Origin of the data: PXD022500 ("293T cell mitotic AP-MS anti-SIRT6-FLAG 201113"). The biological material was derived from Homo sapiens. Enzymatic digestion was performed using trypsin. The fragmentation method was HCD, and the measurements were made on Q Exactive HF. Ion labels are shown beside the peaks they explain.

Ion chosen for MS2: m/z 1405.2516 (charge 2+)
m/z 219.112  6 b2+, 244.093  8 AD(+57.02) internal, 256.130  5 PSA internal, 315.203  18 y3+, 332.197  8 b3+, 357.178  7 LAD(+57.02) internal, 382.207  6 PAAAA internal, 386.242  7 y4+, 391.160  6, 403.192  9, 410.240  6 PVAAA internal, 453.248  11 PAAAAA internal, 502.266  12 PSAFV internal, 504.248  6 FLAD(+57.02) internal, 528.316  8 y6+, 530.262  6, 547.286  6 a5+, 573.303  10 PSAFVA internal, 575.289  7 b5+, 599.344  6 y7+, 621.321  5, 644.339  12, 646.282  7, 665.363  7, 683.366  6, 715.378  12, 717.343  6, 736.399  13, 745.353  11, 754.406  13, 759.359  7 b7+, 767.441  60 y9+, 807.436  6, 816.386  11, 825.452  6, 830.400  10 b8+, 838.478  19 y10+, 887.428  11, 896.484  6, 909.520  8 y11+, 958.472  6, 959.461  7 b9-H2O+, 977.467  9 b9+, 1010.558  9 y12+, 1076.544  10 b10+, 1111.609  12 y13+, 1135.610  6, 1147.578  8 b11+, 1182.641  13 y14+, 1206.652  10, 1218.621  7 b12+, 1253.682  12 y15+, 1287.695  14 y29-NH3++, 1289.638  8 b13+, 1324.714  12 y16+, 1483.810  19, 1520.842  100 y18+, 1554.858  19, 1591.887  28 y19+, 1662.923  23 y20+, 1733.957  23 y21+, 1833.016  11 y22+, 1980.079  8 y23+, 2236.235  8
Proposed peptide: AFLAD(+57.02)PSAFVAAAPVAAATTAAPAAAAAPAK
Certainty: 0.70
Observed mass: 2808.489 Da